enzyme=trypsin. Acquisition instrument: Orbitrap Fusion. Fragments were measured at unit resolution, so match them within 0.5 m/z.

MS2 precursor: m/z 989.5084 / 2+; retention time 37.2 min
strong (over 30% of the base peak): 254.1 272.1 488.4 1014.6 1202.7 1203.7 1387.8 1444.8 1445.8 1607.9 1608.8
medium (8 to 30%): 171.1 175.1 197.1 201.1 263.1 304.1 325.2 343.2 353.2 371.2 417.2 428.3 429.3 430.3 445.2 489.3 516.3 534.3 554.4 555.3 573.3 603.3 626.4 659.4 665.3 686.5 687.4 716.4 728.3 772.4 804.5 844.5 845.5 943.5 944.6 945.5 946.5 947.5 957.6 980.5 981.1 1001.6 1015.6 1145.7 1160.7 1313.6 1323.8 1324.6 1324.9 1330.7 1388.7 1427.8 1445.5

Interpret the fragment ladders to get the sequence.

Neutral mass 1977.002 Da (precursor m/z 989.5084, 2+).

For the y series, read from the C-terminus and start from water plus a proton (19.018):
y1 175.1: +156.1 = R
y2 304.1: +129.0 = E
y3 417.2: +113.1 = L/I
y4 488.4: +71.2 = A
y5 603.3: +114.9 = D
y6 716.4: +113.1 = L/I
y7 844.5: +128.1 = K/Q
y8 957.6: +113.1 = L/I
y9 1014.6: +57.0 = G
y10 1145.7: +131.1 = M
y11 1202.7: +57.0 = G
y12 1330.7: +128.0 = K/Q
y13 1387.8: +57.1 = G
y14 1444.8: +57.0 = G
y15 1607.9: +163.1 = Y
From the final y ion to the whole peptide (MH+): 370.1 = a gap, not read here

Take a proton (1.007) as the start and read the b series from the N-terminus:
b2 171.1: +170.1 = perhaps A + V, or G + L/I (order unknown)
b3 272.1: +101.0 = T
b4 371.2: +99.1 = V
b5 534.3: +163.1 = Y

Partial sequence: [gap 170.1]TVYGG(K/Q)GMGL(K/Q)LDALER. Read L as L or I.

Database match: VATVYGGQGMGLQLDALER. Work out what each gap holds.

VA accounts for the 170.1 gap (calc. 170.106).
Calculated mass 1976.999 Da; observed 1977.002 Da.

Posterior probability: 99%
Peak labels: 175.1 (y1), 304.1 (y2), 417.2 (y3), 488.4 (y4), 603.3 (y5), 716.4 (y6), 844.5 (y7), 957.6 (y8), 1014.6 (y9), 1145.7 (y10), 1202.7 (y11), 1330.7 (y12), 1387.8 (y13), 1444.8 (y14), 1607.9 (y15), 804.5 (y15²⁺), 171.1 (b2), 272.1 (b3), 371.2 (b4), 534.3 (b5), 1427.8 (y14-NH3), 254.1 (b3-H2O), 353.2 (b4-H2O), 516.3 (b5-H2O), 343.2 (a4), 573.3 (b6-H2O or y10²⁺), 980.5 (precursor-H2O²⁺), 489.3 (y4 13C), 845.5 (y7 13C), 1015.6 (y9 13C), 1203.7 (y11 13C), 1388.7 (y13 13C), 1608.8 (y15 13C)